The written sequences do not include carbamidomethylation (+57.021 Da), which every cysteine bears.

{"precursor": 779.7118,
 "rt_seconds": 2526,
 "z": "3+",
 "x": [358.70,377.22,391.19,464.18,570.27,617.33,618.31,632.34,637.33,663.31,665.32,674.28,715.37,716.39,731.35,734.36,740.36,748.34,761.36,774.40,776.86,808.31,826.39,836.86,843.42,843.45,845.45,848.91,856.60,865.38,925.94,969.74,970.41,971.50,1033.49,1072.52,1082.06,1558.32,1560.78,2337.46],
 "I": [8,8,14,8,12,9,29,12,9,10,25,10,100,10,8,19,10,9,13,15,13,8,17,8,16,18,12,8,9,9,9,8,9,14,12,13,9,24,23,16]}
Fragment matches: y3+ (391.19), y6+ (618.31), a5+ (637.33), b5+ (665.32), y7+ (715.37), y14++ (731.35), b6-H2O+ (761.36), y8-NH3+ (826.39), y8+ (843.42), y10+ (1072.52)
Match: TTLWYNPFGGQTQQPGGLTDR, probability 90%
Monoisotopic mass: 2336.1186 Da
Mass error: -2.1 ppm
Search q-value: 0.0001
Observed mass: 2336.114 Da
Residues whose order the peaks leave open: T1-Y5, N6-P7, F8-Q11, T12-Q13, G16-L18, T19-R21

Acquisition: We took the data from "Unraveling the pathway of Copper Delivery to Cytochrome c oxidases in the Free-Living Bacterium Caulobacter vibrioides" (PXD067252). The origin of the sample is Caulobacter vibrioides NA1000. Recorded for this sample: strain: NA1000; material: whole cells. Peptides were produced with trypsin as the protease. Spectra were acquired on timsTOF Pro.